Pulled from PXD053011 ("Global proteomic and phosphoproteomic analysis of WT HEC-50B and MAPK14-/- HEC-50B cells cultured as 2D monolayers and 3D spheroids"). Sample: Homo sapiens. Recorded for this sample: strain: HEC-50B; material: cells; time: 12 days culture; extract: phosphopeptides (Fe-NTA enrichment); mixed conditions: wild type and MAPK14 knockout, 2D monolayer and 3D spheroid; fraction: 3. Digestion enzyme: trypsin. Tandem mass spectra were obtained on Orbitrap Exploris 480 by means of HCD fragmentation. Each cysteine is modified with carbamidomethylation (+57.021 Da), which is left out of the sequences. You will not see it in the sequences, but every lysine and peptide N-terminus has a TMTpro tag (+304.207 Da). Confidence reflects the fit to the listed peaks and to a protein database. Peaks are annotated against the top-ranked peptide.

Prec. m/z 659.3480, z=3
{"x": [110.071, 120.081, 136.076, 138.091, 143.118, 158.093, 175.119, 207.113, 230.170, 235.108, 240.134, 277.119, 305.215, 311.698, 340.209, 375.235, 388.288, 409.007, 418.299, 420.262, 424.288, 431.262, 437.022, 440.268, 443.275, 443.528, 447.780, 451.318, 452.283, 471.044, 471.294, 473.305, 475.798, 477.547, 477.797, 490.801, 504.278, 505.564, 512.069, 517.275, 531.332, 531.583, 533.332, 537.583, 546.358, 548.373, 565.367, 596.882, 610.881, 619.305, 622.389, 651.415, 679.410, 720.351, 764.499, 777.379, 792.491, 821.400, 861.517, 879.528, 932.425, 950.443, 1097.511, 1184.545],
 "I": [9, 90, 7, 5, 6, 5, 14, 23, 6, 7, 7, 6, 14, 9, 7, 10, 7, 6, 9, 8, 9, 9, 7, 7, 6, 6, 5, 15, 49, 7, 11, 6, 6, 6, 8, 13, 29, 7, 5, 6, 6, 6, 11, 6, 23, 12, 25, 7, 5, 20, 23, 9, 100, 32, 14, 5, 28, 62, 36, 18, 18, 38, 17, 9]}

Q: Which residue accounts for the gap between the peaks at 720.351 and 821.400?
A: Taking the difference yields 101.049, in agreement with threonine (T), residue mass 101.048.

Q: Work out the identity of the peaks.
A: {"y1 +R": 175.119, "y3 +SL": 375.235, "y4 +E": 504.278, "y5 +D": 619.305, "y6 +T": 720.351, "y7 +T": 821.400, "y8 +E": 950.443, "y9 +F": 1097.511, "y10 +S": 1184.545, "b1 +F": 452.283, "b2 +I": 565.367, "b3 +G": 622.389, "b4 +G": 679.410, "b5 +L": 792.491, "b6 +S": 879.528, "y1-NH3": 158.093, "y8-H2O": 932.425, "b6-H2O": 861.517, "a1": 424.288, "a4": 651.415, "a5": 764.499, "internal-SF-CO": 207.113, "internal-SF": 235.108, "internal-FE": 277.119, "imm. F": 120.081, "intact tag": 305.215}

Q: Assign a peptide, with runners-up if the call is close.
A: FIGGLSFETTDESLR [almost certain, 99%]

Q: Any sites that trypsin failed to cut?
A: None.

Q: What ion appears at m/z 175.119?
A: Peak at m/z 175.119, assigned y1: the last residue (R), charge 1+.

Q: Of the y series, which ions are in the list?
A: y1, y3, y4, y5, y6, y7, y8, y9 and y10.

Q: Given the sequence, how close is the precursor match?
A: Since the calculated m/z is 659.3480, the error works out to -0.1 ppm.